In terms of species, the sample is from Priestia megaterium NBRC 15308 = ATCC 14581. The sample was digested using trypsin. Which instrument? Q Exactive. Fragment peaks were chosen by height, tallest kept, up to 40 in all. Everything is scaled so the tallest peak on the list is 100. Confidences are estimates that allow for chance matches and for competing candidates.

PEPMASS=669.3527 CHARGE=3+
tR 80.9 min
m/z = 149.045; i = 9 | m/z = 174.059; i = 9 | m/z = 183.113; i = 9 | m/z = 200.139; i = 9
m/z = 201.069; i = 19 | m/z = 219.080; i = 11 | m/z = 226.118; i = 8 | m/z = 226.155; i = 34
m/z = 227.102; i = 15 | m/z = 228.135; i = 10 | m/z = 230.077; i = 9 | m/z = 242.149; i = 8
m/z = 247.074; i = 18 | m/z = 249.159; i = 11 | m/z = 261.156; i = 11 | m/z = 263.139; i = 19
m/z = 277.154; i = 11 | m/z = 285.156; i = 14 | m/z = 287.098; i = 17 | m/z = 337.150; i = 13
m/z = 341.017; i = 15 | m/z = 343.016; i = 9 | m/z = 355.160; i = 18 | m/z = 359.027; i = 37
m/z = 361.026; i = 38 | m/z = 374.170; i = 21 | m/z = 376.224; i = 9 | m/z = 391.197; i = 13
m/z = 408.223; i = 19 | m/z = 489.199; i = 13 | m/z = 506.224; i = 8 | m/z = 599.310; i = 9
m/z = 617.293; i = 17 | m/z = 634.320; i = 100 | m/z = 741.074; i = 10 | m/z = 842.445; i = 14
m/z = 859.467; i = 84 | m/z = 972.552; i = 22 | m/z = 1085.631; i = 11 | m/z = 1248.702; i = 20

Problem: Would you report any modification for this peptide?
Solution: No modifications to list.

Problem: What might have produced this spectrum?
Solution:
- MDNGLQVYILPKPEFNK, very strong

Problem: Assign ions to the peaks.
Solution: 261.16 -> y2, 408.22 -> y3, 634.32 -> y5, 859.47 -> y7, 972.55 -> y8, 1085.63 -> y9, 1248.70 -> y10, 247.07 -> b2, 391.20 -> y3-NH3, 617.29 -> y5-NH3, 842.45 -> y7-NH3, 219.08 -> a2, 200.14 -> internal QV-CO, 226.16 -> internal PK, 227.10 -> internal PE, 228.14 -> internal QV, 230.08 -> internal DN, 242.15 -> internal LQ, 249.16 -> internal YI-CO, 263.14 -> internal VY, 277.15 -> internal YI, 285.16 -> internal NGL, 287.10 -> internal DNG, 374.17 -> internal PEF, 376.22 -> internal VYI

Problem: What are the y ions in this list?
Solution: y2, y3, y5, y7, y8, y9 and y10.

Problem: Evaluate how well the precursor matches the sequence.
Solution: Theoretical m/z 669.3520; mass error +1.0 ppm.